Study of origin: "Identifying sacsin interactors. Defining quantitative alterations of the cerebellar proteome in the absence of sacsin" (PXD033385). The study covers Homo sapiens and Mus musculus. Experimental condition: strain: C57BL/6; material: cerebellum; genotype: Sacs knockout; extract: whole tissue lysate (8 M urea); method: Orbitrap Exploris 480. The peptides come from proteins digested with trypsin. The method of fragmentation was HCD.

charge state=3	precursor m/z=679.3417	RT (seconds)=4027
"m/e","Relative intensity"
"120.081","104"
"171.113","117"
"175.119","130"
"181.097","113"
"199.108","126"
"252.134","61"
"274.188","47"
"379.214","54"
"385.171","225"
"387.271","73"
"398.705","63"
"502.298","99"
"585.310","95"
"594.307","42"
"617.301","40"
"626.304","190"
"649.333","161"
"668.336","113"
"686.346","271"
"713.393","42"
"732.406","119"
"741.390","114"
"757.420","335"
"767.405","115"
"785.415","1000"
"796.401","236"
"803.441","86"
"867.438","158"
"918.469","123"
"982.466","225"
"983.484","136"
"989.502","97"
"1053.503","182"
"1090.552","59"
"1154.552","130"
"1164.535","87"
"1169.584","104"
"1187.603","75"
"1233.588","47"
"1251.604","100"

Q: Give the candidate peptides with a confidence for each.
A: EGRIETVPTADAFM[Oxidation]DLVR
How sure: near certain, 99%

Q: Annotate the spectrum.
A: 120.081 F immonium | 171.113 internal-PT-CO | 175.119 y1+ | 181.097 internal-PT-H2O | 199.108 internal-PT | 274.188 y2+ | 385.171 internal-PTAD | 387.271 y3+ | 398.705 y6++ | 502.298 y4+ | 594.307 y11-CH4SO++ | 617.301 y11-H2O++ | 626.304 y11++ | 649.333 y5+ | 668.336 b6-H2O+ | 686.346 b6+ | 732.406 y6-CH4SO+ | 757.420 a7+ | 767.405 b7-H2O+ | 785.415 b7+ | 796.401 y6+ | 803.441 y7-CH4SO+ | 867.438 y7+ | 918.469 y8-CH4SO+ | 982.466 y8+ | 989.502 y9-CH4SO+ | 1053.503 y9+ | 1090.552 y10-CH4SO+ | 1154.552 y10+ | 1169.584 b11+ | 1187.603 y11-CH4SO+ | 1233.588 y11-H2O+ | 1251.604 y11+

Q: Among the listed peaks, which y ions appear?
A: y1, y2, y3, y4, y5, y6, y7, y8, y9, y10 and y11.